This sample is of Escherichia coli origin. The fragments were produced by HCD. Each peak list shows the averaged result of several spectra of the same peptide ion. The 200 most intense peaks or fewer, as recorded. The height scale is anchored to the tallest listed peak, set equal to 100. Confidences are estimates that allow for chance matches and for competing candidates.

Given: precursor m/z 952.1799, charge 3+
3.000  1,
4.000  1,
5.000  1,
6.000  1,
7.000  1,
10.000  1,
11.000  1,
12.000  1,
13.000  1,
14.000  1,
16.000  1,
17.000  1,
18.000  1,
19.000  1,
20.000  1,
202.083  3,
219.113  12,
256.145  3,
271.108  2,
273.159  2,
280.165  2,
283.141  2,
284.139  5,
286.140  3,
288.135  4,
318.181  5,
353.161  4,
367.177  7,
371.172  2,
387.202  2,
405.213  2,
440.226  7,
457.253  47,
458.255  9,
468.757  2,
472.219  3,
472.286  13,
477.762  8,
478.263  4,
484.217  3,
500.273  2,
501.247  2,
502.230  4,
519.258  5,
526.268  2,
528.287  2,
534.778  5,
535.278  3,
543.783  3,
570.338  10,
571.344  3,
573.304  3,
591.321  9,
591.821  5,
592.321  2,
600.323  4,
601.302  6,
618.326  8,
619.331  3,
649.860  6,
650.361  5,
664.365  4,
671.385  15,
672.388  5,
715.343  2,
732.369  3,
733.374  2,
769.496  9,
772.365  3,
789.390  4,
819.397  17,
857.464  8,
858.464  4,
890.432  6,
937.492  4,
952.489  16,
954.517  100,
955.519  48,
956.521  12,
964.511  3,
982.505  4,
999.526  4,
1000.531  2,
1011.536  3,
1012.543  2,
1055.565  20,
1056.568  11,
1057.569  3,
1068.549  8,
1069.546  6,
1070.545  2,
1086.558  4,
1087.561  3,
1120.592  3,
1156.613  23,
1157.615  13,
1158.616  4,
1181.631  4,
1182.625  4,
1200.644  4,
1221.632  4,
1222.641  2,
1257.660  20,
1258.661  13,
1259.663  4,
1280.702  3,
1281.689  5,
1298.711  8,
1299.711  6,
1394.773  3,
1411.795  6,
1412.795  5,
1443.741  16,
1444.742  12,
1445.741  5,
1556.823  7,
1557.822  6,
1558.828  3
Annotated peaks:
- 202.083: int(SN)
- 219.113: b2
- 256.145: int(PW-CO)
- 283.141: int(PAN)
- 284.139: int(PW)
- 288.135: int(WT)
- 318.181: b3
- 387.202: b4-H2O
- 405.213: b4
- 440.226: y4-NH3
- 457.253: y4
- 458.255: y4 M+1
- 468.757: y8-H2O 2+
- 477.762: y8 2+
- 478.263: y8 2+ M+1
- 501.247: b5-H2O
- 502.230: b5-NH3
- 519.258: b5
- 528.287: y9 2+
- 570.338: y5
- 571.344: y5 M+1
- 601.302: b6-NH3
- 618.326: b6
- 619.331: b6 M+1
- 671.385: y6
- 672.388: y6 M+1
- 715.343: b7-NH3
- 732.369: b7
- 733.374: b7 M+1
- 772.365: b8-NH3
- 789.390: b8
- 857.464: y7
- 858.464: y7 M+1
- 937.492: y8-NH3
- 954.517: y8
- 955.519: y8 M+1
- 956.521: y8 M+2
- 982.505: b10-NH3
- 999.526: b10
- 1000.531: b10 M+1
- 1055.565: y9
- 1056.568: y9 M+1
- 1057.569: y9 M+2
- 1068.549: b11-H2O
- 1069.546: b11-H2O M+1
- 1070.545: b11-H2O M+2
- 1086.558: b11
- 1087.561: b11 M+1
- 1156.613: y10
- 1157.615: y10 M+1
- 1158.616: y10 M+2
- 1181.631: b12-H2O
- 1182.625: b12-NH3
- 1257.660: y11
- 1258.661: y11 M+1
- 1259.663: y11 M+2
- 1280.702: b13-H2O
- 1281.689: b13-NH3
- 1298.711: b13
- 1299.711: b13 M+1
- 1394.773: b14-NH3
- 1411.795: b14
- 1412.795: b14 M+1
- 1443.741: y12
- 1444.742: y12 M+1
- 1445.741: y12 M+2
- 1556.823: y13
- 1557.822: y13 M+1
- 1558.828: y13 M+2
Likeliest peptide: FAVSNVNGPISLVIWTTTPWTLPANR [very high]
PTMs: none
Matched intensity: 78%
Bonds covered: 19 of 25
Protein's organism: Escherichia coli
Residues the ladder does not order: F1-A2, P9-I10, L12-V13, P23-R26